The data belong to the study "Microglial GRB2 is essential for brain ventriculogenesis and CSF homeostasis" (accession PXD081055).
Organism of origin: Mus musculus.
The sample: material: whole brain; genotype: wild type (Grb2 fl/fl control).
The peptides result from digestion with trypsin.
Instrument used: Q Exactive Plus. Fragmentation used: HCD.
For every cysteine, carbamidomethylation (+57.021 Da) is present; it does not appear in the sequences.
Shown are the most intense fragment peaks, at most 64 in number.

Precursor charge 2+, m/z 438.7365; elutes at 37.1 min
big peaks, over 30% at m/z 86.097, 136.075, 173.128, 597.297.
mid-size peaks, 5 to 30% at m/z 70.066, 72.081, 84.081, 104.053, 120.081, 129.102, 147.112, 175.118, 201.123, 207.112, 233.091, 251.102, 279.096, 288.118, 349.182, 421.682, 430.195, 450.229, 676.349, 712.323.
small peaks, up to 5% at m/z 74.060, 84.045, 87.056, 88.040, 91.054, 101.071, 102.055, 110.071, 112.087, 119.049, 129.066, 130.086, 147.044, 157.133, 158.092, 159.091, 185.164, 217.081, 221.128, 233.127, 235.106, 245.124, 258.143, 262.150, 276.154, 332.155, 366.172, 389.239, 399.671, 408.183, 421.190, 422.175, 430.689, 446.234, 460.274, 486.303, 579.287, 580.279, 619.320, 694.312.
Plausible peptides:
1) SLSEAIEK, probability 99%
Formula: C37H65N9O15
Monoisotopic mass: 875.4600 Da
Precursor mass error: -1.8 ppm
Intensity explained: 27%
Bonds covered: 5 of 7
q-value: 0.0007
Species: Mus musculus
Neutral mass: 875.458 Da
Residues whose order the peaks leave open: S1-L2, S3-E4
Peak identities:
84.045,Imm-E-H2O
84.081,Imm-K-NH3
86.097,Imm-L/I
102.055,Imm-E
129.102,y1-H2O
130.086,y1-NH3
147.112,y1
173.128,a2
201.123,b2
258.143,y2-H2O
276.154,y2
288.118,int. SEA
389.239,y3
460.274,y4
676.349,y6